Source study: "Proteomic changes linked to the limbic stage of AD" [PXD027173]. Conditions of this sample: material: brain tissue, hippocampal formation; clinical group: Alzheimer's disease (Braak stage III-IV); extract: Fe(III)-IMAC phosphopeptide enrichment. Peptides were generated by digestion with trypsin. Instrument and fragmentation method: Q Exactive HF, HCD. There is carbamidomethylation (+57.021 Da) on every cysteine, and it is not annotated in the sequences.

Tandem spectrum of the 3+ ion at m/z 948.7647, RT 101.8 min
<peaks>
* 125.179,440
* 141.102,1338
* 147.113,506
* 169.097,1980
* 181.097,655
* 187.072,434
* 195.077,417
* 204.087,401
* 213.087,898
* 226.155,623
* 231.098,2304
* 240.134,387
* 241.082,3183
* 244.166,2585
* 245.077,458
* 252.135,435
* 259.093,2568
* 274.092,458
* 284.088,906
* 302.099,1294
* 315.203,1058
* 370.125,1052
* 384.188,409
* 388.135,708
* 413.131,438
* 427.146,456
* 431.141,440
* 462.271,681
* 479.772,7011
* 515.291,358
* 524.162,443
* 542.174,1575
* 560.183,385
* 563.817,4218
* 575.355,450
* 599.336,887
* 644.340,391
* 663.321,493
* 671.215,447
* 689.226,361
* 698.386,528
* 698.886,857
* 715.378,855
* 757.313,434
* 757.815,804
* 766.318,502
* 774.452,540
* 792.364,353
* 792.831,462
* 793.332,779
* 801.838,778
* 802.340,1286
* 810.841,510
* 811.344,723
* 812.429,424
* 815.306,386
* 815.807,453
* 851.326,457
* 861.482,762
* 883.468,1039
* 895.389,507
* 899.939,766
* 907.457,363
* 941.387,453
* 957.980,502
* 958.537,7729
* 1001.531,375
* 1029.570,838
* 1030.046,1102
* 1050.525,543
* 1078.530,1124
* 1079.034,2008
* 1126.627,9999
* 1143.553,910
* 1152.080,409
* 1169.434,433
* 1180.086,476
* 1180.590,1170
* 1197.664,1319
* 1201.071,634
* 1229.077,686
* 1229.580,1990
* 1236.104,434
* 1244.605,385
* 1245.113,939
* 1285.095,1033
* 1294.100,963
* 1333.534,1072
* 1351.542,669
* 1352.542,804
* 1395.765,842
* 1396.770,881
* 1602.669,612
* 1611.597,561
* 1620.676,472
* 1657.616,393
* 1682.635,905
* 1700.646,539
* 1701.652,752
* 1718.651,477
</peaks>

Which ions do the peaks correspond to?
1126.627 y(11)
958.537 y(9)
479.772 y(9)++
563.817 y(11)++
241.082 b(2)-H2O
244.166 y(2)
259.093 b(2)
231.098 a(2)
1079.034 y(21)++ M+1
169.097 int. AP
542.174 b(5)-H2O
141.102 int. AP-CO
1197.664 y(12)
302.099 int. EGD
1180.590 y(24)-H3PO4++ M+1
1078.530 y(21)++
315.203 y(3)
370.125 b(3)-H2O
1285.095 y(25)-NH3++
1245.113 y(25)-H3PO4++ M+1
284.088 int. EGD-H2O
599.336 y(12)++
1396.770 y(14) M+1
698.886 y(14)++ M+1
1395.765 y(14)
1029.570 y(10)
1352.542 b(13)-H3PO4 M+1
861.482 y(8)
1701.652 b(16)-H2O M+1
811.344 b(16)-H3PO4++ M+1
388.135 b(3)
1229.077 y(24)++
462.271 y(4)
1351.542 b(13)-H3PO4
226.155 y(2)-H2O
774.452 y(7)
1700.646 b(16)-H2O
698.386 y(14)++
810.841 b(16)-H3PO4++
147.113 y(1)
1718.651 b(16)
1180.086 y(24)-H3PO4++
1620.676 b(16)-H3PO4
245.077 int. DE
851.326 b(16)-NH3++
427.146 b(4)-H2O
815.807 b(15)-NH3++
575.355 y(5)
671.215 b(6)-H2O
431.141 int. EEGD
187.072 int. EG
1169.434 b(11)
384.188 int. PSAQ
644.340 int. PSAQLF
240.134 int. APA
815.306 b(15)-H2O++
1244.605 y(25)-H3PO4++
560.183 b(5)
689.226 b(6)
515.291 y(10)++

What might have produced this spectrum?
EEEGDEGGQTHLS(ph)PTAPAPSAQLFAPK
P(correct): 98%

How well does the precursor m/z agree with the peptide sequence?
Error in ppm: +2.5 (calculated m/z 948.7623).

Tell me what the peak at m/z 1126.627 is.
The m/z 1126.627 peak is y(11), meaning the last 11 residues (PAPSAQLFAPK), charge 1+.

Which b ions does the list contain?
b2, b3, b5, b6, b11 and b16.